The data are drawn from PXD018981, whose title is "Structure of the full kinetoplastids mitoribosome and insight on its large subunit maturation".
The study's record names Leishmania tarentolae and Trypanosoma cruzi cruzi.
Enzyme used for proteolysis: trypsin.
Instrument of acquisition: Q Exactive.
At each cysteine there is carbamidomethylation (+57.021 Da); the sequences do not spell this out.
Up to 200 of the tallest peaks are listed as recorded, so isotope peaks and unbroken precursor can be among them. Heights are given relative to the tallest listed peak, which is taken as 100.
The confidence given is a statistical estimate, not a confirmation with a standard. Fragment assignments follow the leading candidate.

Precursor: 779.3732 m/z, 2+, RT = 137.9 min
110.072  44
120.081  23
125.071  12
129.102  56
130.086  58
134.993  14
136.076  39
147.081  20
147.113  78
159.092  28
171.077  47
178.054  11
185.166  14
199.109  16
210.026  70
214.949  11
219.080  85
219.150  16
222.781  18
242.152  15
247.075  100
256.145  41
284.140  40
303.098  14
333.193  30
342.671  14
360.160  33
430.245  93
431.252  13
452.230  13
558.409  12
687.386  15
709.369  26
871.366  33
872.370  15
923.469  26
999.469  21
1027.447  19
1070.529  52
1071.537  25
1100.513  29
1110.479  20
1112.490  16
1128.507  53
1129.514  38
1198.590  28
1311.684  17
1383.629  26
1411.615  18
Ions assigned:
  147.113 y1 +K
  333.193 y2 +W
  430.245 y3 +P
  687.386 y6 +GVT
  923.469 y8 +VD(+21.98)
  1070.529 y9 +F
  1198.590 y10 +Q
  1311.684 y11 +L
  247.075 b2 +DM
  360.160 b3 +L
  871.366 b7
  1027.447 b9 +GV
  1128.507 b10 +T
  129.102 y1-H2O
  130.086 y1-NH3
  1110.479 b10-H2O
  219.080 a2
  1100.513 a10
  199.109 TP internal
  242.152 LQ internal
  256.145 PW-CO internal
  284.140 PW internal
  120.081 imm F
  159.092 imm W
  431.252 y3 13C
  872.370 b7 13C
  1071.537 y9 13C
  1129.514 b10 13C
First choice: DMLQFVDGVTPWK with a sodium ion in place of a proton (+21.982 Da) (unlocalised) (confidence 90%)
Protein match: Uncharacterized protein (LtaPh_2719700, A0A640KKQ5); Location: 1166-1178; Measured neutral mass: 1556.732 Da